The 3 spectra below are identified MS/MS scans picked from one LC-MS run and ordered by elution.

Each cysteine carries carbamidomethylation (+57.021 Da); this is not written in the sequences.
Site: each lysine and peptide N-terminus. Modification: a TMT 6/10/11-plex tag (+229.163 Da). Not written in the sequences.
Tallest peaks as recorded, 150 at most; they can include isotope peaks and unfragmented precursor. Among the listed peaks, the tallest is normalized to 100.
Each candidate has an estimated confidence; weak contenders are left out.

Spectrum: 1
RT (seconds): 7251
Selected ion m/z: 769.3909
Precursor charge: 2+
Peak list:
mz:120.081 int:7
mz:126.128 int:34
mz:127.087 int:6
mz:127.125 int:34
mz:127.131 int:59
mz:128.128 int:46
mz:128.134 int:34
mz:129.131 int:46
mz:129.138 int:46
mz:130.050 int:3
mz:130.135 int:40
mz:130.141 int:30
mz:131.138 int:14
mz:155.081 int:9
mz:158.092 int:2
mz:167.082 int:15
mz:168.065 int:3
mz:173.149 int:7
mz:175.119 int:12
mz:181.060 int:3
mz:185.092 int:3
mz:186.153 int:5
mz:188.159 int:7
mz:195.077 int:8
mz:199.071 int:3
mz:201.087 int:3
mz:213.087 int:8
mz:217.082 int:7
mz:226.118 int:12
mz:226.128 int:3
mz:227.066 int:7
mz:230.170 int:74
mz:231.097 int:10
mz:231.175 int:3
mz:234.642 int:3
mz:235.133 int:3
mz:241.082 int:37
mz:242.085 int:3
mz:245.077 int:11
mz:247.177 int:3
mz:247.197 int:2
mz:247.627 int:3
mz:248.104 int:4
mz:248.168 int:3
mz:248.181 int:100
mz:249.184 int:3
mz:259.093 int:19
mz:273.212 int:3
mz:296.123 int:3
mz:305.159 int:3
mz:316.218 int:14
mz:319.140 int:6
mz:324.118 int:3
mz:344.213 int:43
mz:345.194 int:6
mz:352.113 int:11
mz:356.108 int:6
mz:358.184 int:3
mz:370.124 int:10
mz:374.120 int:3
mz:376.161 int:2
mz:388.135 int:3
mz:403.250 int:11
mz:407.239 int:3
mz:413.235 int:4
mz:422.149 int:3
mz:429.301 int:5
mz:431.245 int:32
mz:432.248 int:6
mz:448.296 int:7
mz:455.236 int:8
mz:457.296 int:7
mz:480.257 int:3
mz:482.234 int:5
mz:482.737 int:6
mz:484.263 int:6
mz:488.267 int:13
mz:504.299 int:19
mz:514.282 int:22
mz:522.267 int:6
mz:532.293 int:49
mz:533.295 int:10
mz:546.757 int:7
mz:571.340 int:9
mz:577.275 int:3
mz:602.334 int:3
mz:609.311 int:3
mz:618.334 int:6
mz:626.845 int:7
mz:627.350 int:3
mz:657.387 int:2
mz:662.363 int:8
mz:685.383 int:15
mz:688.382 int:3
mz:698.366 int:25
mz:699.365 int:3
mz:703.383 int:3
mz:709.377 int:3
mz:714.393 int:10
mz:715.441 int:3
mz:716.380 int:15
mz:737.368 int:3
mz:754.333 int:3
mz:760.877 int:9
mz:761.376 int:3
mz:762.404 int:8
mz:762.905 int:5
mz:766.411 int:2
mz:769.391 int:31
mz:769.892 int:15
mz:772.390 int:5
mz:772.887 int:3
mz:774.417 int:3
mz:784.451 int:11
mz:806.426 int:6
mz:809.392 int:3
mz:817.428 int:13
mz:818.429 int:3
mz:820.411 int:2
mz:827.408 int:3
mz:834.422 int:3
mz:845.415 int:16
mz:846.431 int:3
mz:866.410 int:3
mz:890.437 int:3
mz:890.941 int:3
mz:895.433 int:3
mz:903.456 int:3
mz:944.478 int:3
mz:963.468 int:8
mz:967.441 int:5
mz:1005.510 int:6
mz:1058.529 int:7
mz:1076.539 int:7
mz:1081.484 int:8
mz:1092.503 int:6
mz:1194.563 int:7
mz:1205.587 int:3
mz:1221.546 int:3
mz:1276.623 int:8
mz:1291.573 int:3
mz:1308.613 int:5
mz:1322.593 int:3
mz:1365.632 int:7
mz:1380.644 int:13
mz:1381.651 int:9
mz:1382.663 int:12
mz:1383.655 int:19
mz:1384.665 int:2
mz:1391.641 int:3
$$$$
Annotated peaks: imm. F = 120.08; reporter = 126.13; reporter = 127.13; reporter = 127.13; reporter = 128.13; reporter = 128.13; reporter = 129.13; reporter = 129.14; reporter = 130.14; reporter = 130.14; reporter = 131.14; y1-NH3 = 158.09; y1 = 175.12; whole tag = 230.17; whole tag iso1 = 231.18; a1 = 316.22; b1 = 344.21; a2 = 429.30; b2 = 457.30; y4 = 480.26; b3 = 571.34; y5-NH3 = 577.28; a4 = 657.39; b4 = 685.38; y6 = 754.33; prec-NH3++ = 760.88; prec-NH3++ iso1 = 761.38; prec++ = 769.39; prec++ iso1 = 769.89; b5 = 784.45; b6 = 944.48; y8 = 967.44; b7 = 1058.53; y9 = 1081.48; y10 = 1194.56; b8 = 1205.59; b9 = 1276.62
Best hit: NINNVCNFASR [firm, 99%]

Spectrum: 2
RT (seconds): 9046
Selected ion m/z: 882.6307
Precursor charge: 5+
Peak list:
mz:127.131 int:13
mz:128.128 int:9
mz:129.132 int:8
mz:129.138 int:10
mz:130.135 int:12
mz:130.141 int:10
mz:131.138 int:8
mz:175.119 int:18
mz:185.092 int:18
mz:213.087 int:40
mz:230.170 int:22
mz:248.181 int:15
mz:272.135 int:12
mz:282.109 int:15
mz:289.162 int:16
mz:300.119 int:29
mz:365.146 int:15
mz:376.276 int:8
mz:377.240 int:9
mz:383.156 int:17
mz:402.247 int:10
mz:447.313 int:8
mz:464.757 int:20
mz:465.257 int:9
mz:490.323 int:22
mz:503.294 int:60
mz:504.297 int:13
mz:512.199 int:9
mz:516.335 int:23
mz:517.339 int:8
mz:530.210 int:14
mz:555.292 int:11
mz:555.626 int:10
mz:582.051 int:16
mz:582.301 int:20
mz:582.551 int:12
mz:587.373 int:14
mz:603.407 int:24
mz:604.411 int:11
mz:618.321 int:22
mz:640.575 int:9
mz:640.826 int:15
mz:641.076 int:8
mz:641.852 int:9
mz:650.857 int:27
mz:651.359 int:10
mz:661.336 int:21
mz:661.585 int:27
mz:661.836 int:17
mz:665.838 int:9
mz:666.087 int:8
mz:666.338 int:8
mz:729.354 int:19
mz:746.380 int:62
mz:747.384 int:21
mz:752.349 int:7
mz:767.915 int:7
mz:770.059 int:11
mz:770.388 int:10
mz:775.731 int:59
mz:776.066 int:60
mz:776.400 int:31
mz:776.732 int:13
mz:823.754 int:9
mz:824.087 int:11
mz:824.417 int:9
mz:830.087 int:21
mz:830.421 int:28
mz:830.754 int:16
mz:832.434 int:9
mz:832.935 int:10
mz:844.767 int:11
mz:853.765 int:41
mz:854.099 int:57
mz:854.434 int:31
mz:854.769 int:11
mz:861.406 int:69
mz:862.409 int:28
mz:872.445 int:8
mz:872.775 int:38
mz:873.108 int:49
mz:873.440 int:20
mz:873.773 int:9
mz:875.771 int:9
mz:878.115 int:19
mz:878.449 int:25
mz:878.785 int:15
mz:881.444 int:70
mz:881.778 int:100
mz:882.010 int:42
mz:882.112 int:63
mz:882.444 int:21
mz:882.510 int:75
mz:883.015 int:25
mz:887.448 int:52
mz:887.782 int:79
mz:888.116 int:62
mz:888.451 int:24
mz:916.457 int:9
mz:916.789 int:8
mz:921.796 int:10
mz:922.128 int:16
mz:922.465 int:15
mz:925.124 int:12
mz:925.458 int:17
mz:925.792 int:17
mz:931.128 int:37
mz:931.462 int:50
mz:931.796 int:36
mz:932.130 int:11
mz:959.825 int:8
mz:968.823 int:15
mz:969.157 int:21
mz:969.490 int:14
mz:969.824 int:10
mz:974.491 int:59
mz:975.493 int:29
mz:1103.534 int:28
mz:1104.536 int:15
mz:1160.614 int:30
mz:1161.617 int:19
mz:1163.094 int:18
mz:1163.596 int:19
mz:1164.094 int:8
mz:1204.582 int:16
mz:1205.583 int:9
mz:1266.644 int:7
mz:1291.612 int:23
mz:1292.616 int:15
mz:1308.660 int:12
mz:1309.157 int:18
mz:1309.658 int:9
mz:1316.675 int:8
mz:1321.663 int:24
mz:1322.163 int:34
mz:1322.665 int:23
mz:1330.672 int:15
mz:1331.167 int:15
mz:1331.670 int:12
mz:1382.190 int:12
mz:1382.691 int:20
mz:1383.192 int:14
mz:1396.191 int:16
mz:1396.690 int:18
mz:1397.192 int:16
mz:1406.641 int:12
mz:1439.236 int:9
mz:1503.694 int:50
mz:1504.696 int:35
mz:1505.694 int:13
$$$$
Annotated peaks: reporter = 127.13; reporter = 128.13; reporter = 129.13; reporter = 129.14; reporter = 130.14; reporter = 130.14; reporter = 131.14; y1 = 175.12; int. PD-CO = 185.09; int. PD = 213.09; whole tag = 230.17; y2-NH3 = 272.14; int. PDS-H2O = 282.11; y2 = 289.16; int. PDS = 300.12; y3 = 402.25; b6++ = 464.76; b6++ iso1 = 465.26; y4 = 503.29; y4 iso1 = 504.30; int. PDSTE = 530.21; b13+++ = 555.29; b13+++ iso1 = 555.63; y5 = 618.32; b10-H2O++ = 641.85; b10++ = 650.86; b10++ iso1 = 651.36; y6-NH3 = 729.35; y6 = 746.38; y6 iso1 = 747.38; y13++ = 752.35; b12++ = 767.92; b18+++ = 775.73; b18+++ iso1 = 776.07; b18+++ iso2 = 776.40; b18+++ iso3 = 776.73; b19+++ = 830.09; b19+++ iso1 = 830.42; b19+++ iso2 = 830.75; b13++ = 832.43; b13++ iso1 = 832.94; b20+++ = 853.77; b20+++ iso1 = 854.10; b20+++ iso2 = 854.43; b20+++ iso3 = 854.77; y7 = 861.41; y7 iso1 = 862.41; b21+++ = 887.45; b21+++ iso1 = 887.78; b21+++ iso2 = 888.12; b21+++ iso3 = 888.45; b22+++ = 931.13; b22+++ iso1 = 931.46; b22+++ iso2 = 931.80; b22+++ iso3 = 932.13; b23+++ = 968.82; b23+++ iso1 = 969.16; b23+++ iso2 = 969.49; b23+++ iso3 = 969.82; y8 = 974.49; y8 iso1 = 975.49; y9 = 1103.53; y9 iso1 = 1104.54; b18++ = 1163.09; b18++ iso1 = 1163.60; b18++ iso2 = 1164.09; y10 = 1204.58; y10 iso1 = 1205.58; y11 = 1291.61; y11 iso1 = 1292.62; b21-H2O++ = 1321.66; b21-H2O++ iso1 = 1322.16; b21-H2O++ iso2 = 1322.67; b21++ = 1330.67; b21++ iso1 = 1331.17; b21++ iso2 = 1331.67; b22++ = 1396.19; b22++ iso1 = 1396.69; b22++ iso2 = 1397.19; y12 = 1406.64; y13 = 1503.69; y13 iso1 = 1504.70; y13 iso2 = 1505.69
Best hit: EQGLRDIASTPHELYRNDYATMLPDSTEIDQDTINR picked at isotope +2 [firm, 99%]

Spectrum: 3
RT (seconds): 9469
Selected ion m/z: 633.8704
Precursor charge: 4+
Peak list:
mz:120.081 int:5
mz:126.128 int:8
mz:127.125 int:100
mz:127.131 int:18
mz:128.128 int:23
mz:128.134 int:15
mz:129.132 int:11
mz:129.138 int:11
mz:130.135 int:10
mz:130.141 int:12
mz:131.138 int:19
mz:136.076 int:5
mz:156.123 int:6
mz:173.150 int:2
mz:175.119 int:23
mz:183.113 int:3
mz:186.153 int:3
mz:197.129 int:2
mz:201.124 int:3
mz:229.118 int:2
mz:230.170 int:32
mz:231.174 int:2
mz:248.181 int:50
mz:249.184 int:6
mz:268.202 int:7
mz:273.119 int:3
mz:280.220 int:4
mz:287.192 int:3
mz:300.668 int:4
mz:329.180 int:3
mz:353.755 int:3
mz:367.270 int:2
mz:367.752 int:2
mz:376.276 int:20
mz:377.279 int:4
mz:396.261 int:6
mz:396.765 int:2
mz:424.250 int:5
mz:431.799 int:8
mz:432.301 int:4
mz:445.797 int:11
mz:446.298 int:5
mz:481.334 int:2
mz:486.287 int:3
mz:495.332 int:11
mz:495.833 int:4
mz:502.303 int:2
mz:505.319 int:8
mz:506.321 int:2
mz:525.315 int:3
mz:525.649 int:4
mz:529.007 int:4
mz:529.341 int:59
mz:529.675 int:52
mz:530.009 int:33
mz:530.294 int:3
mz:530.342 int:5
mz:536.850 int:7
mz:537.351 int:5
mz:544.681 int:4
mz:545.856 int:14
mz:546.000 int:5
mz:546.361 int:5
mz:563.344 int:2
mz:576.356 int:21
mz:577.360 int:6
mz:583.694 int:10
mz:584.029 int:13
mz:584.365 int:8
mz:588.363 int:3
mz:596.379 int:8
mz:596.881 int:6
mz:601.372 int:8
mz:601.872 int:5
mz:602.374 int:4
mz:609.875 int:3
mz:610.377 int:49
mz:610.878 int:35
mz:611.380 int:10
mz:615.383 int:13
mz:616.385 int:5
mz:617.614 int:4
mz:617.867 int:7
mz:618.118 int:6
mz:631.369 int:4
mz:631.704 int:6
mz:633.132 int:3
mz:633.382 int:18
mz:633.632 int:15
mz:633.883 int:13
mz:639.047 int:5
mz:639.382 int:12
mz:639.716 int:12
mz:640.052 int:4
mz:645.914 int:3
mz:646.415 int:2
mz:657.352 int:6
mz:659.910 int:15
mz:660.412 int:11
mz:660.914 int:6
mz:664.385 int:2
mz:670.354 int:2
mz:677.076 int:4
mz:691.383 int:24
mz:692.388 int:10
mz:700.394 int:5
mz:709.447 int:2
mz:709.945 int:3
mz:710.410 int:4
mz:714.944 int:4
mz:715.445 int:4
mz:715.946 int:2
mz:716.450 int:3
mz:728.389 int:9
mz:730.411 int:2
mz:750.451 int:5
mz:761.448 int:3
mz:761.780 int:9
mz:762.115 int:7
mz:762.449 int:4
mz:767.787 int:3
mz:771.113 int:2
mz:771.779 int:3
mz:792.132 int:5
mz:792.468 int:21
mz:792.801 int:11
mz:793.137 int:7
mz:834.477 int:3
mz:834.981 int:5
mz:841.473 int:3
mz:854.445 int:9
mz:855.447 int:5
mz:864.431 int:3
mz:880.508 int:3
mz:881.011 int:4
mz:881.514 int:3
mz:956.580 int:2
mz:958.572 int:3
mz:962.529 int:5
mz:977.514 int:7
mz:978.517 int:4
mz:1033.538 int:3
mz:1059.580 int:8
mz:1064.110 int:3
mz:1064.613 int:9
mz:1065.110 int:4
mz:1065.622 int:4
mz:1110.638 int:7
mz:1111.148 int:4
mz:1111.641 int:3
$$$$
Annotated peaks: imm. F = 120.08; reporter = 126.13; reporter = 127.13; reporter = 127.13; reporter = 128.13; reporter = 128.13; reporter = 129.13; reporter = 129.14; reporter = 130.14; reporter = 130.14; reporter = 131.14; imm. Y = 136.08; whole tag = 230.17; whole tag iso1 = 231.17; b2++ = 367.75; y1 = 376.28; y1 iso1 = 377.28; b3++ = 396.26; b3++ iso1 = 396.77; b4++ = 445.80; b4++ iso1 = 446.30; b5++ = 495.33; b5++ iso1 = 495.83; y2 = 505.32; y2 iso1 = 506.32; b6-H2O++ = 536.85; b6-H2O++ iso1 = 537.35; b6++ = 545.86; b6++ iso1 = 546.36; y3 = 576.36; y3 iso1 = 577.36; b7-H2O++ = 601.37; b7-H2O++ iso1 = 601.87; b7-H2O++ iso2 = 602.37; b7++ = 610.38; b7++ iso1 = 610.88; b7++ iso2 = 611.38; prec-CH4SO++++ = 617.61; prec-CH4SO++++ iso1 = 617.87; prec-CH4SO++++ iso2 = 618.12; b8++ = 659.91; b8++ iso1 = 660.41; b8++ iso2 = 660.91; y4 = 691.38; y4 iso1 = 692.39; b9++ = 709.45; b9++ iso1 = 709.95; y5 = 854.45; y5 iso1 = 855.45
Best hit: KFGVVTEVVM(ox)IYDAEK picked at isotope +1 [good, 90%]

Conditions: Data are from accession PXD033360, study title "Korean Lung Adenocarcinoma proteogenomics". The sample analysed here came from Homo sapiens. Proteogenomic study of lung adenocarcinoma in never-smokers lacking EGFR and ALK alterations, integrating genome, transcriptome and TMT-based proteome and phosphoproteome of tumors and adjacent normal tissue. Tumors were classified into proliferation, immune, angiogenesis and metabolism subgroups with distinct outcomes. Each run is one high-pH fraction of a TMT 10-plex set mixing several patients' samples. Experimental condition: material: lung tissue; clinical group: never-smoker lung adenocarcinoma without EGFR or ALK alteration; extract: tryptic peptides, high-pH reversed-phase fraction, global proteome; fraction: 22. Protease used: trypsin. Run on Q Exactive, fragmented with HCD.